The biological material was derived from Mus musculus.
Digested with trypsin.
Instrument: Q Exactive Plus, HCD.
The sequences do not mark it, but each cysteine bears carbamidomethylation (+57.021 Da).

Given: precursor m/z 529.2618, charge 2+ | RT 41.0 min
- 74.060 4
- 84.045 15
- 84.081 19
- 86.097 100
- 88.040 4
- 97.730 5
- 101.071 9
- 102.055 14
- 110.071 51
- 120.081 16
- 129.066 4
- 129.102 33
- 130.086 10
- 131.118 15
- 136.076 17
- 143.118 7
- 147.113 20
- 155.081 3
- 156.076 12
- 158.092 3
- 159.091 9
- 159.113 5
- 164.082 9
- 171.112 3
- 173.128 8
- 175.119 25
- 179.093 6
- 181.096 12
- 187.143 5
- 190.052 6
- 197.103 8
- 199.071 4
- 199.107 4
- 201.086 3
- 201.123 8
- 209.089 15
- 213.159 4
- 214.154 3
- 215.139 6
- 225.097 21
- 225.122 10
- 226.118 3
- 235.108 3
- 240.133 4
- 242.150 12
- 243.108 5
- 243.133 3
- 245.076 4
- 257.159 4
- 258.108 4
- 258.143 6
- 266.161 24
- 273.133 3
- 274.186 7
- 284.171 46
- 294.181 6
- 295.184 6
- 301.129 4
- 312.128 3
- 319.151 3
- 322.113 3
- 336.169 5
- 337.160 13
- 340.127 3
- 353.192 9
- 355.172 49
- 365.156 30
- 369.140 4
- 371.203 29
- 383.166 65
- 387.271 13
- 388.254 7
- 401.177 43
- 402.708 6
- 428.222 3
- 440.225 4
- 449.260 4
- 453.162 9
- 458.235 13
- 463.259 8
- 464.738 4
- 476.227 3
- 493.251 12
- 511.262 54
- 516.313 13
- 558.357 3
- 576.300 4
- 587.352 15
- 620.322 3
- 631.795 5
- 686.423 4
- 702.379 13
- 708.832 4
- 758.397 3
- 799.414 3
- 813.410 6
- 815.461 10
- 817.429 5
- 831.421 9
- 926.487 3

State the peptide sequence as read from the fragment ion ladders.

The precursor at m/z 529.2618, charge 2+, has a neutral mass of 1056.509 Da.

y series (read from the C-terminus; start 19.018, water plus a proton):
y1 175.119: +156.101 = R
y2 274.186: +99.067 = V
y3 387.271: +113.085 = L/I
y4 516.313: +129.042 = E
y5 587.352: +71.039 = A
y6 702.379: +115.027 = D
y7 831.421: +129.042 = E
Difference between MH+ and the last y ion: 226.10 = possibly E + P (order not shown)

Partial sequence: (226.10 Da)EDAELVR. Read L as L or I.

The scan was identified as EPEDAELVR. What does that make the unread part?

- EP: calculated 226.095, observed 226.10
Whole peptide: calculated 1056.509 Da, measured 1056.509.

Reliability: firm
Fragment ions: 86.10 -> imm L/I, 175.12 -> y1, 209.09 -> b2-H2O, 84.05 -> imm E-H2O, 587.35 -> y5, 102.06 -> a1, 387.27 -> y3, 702.38 -> y6, 516.31 -> y4, 453.16 -> b4-H2O, 831.42 -> y7, 274.19 -> y2, 813.41 -> y7-H2O, 294.18 -> y5²⁺, 199.11 -> a2, 257.16 -> y2-NH3, 88.04 -> imm D, 464.74 -> y8²⁺, 158.09 -> y1-NH3
Probably mixed in: IQEGAAVLQK [z=2] - 147.11 -> y1, 242.15 -> b2, 388.25 -> y3, 558.36 -> y5, 686.42 -> y7, 815.46 -> y8